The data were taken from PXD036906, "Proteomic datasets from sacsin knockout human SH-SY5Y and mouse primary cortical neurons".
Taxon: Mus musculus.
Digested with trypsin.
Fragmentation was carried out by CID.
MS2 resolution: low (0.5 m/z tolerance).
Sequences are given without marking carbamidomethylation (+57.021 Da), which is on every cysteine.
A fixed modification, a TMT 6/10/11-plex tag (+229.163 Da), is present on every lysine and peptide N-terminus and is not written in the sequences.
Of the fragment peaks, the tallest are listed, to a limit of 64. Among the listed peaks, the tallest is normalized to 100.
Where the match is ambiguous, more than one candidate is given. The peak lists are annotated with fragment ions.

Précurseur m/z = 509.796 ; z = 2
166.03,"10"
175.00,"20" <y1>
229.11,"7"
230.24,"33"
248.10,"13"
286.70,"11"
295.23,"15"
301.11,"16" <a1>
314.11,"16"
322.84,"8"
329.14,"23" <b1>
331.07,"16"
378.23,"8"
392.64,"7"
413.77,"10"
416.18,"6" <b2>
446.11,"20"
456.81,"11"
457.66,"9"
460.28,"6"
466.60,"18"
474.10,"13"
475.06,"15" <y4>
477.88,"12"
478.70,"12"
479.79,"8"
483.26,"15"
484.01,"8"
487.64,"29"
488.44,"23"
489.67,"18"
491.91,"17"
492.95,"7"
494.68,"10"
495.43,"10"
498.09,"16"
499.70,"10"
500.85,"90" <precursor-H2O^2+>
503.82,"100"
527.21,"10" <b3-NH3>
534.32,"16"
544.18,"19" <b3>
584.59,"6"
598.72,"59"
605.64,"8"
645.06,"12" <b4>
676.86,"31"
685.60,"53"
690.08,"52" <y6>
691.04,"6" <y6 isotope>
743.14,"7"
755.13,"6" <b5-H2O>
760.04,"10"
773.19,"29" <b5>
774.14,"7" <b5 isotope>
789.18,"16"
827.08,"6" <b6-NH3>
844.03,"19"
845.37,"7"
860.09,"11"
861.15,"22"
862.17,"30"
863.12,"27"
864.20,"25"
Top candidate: VSQTQAR
Estimated confidence: strong, 90%
Formula: C39[13C]4H76N13[15N]O14
Intensity explained: 27%
Bonds covered: 6 of 6
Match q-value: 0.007
Species: Mus musculus
Residues whose order the peaks leave open: none